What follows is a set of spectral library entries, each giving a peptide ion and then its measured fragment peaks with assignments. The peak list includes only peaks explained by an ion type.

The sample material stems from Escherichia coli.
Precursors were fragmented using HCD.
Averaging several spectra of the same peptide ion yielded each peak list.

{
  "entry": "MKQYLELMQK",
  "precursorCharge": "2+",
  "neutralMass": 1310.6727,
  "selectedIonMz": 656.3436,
  "mz": [101.071, 102.055, 104.053, 129.102, 130.086, 136.076, 147.113, 242.132, 243.114, 257.161, 258.145, 260.107, 260.143, 275.171, 292.129, 356.219, 370.191, 371.174, 388.201, 389.199, 405.214, 406.211, 517.771, 519.296, 534.254, 551.265, 582.312, 590.823, 647.341, 647.831, 648.339, 664.350, 761.426, 793.388, 907.466, 924.485, 1034.534, 1035.520, 1052.544, 1180.638],
  "h": [6.3, 3.1, 13.8, 100.0, 6.8, 8.0, 11.8, 1.9, 2.2, 5.8, 7.9, 2.9, 16.2, 7.0, 2.6, 2.1, 2.5, 2.1, 14.5, 1.8, 2.0, 10.5, 3.8, 10.1, 2.8, 2.0, 1.9, 8.4, 3.3, 1.9, 9.9, 1.7, 9.6, 2.1, 2.1, 18.6, 4.5, 12.3, 18.0, 2.4],
  "ion": ["imm. Q", "imm. E", "imm. M", "y1-H2O", "y1-NH3", "imm. Y", "y1", "b2-H2O", "b2-NH3", "y2-H2O", "y2-NH3", "int MQ", "b2", "y2", "int QY", "int LEL", "b3-H2O", "b3-NH3", "b3", "b3 M+1", "int QYL", "y3", "y8-H2O^2+", "y4", "int QYLE", "b4", "y9-NH3^2+", "y9^2+", "p-H2O^2+", "p-NH3^2+", "y5", "b5", "y6", "b6", "y7-NH3", "y7", "y8-H2O", "y8-NH3", "y8", "y9"]
}
Assignment confidence: 99%

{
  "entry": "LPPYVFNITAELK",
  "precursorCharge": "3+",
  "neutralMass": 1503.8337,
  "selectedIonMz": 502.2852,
  "mz": [120.082, 129.103, 130.087, 136.077, 145.098, 147.114, 155.083, 173.093, 183.151, 187.146, 197.130, 201.089, 211.146, 215.141, 233.130, 260.199, 261.126, 262.121, 302.138, 358.178, 360.194, 371.232, 389.240, 457.242, 460.281, 471.264, 542.338, 561.329, 570.334, 604.311, 674.415, 717.399, 718.369, 788.456, 803.448, 831.444],
  "h": [100.0, 31.8, 10.5, 21.2, 7.9, 23.1, 16.7, 17.1, 30.7, 6.1, 10.7, 7.5, 21.1, 25.3, 14.7, 34.5, 16.8, 11.5, 21.4, 11.9, 8.8, 9.7, 7.2, 23.5, 33.6, 12.1, 9.1, 64.6, 37.1, 13.3, 13.0, 18.2, 13.3, 10.9, 9.3, 18.9],
  "ion": ["imm. F", "y1-H2O", "y1-NH3", "imm. Y", "int TA-CO", "y1", "int TA-H2O", "int TA", "a2", "int IT-CO", "int IT-H2O", "int AE", "b2", "int IT", "int PY-CO", "y2", "int PY", "int FN", "int TAE", "int PPY", "int PYV", "y3-H2O", "y3", "int PPYV", "y4", "b4", "a5", "y5", "b5", "int PPYVF", "y6", "b6", "int PPYVFN", "y7", "a7", "b7"]
}
Assignment confidence: 99%